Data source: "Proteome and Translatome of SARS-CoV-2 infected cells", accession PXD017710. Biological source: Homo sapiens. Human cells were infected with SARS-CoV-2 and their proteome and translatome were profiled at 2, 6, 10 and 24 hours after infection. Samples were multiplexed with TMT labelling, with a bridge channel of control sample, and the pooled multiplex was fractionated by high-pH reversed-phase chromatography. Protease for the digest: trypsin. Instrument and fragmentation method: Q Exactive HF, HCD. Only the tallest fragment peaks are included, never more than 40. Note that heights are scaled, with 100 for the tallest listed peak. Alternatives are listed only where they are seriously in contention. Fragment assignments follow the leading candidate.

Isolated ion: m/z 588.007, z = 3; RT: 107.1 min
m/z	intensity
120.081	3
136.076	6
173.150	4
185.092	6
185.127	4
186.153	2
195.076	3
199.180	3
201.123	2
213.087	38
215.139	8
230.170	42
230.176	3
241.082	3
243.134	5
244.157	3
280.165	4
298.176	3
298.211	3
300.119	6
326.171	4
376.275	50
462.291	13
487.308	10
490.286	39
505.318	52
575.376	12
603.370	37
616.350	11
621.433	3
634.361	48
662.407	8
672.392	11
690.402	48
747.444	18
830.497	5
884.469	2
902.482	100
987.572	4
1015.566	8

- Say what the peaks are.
    136.076 imm Y
  185.092 int(SP)
  201.123 int(LS)
  213.087 int(PD)
  215.139 int(LE-CO)
  230.170 intact tag
  243.134 int(LE)
  244.157 y_2-H2O²⁺
  280.165 int(LSP-H2O)
  298.176 int(LSP)
  300.119 int(SPD)
  326.171 int(PDI)
  376.275 y_1
  462.291 a_2
  487.308 y_2-H2O
  490.286 b_2
  505.318 y_2
  575.376 a_3
  603.370 b_3
  616.350 y_3-H2O
  634.361 y_3
  662.407 a_4
  672.392 b_4-H2O
  690.402 b_4
  747.444 y_4
  884.469 b_6-H2O
  902.482 b_6
  987.572 a_7
  1015.566 b_7

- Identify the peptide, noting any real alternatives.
  (+229.16)-PYLSPDILEEK(+229.16) - very high, 99%

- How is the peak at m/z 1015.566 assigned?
  The peak at m/z 1015.566 belongs to b_7, i.e. the first 7 residues (PYLSPDI), charge 1+.

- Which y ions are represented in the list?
  y1, y2, y3 and y4.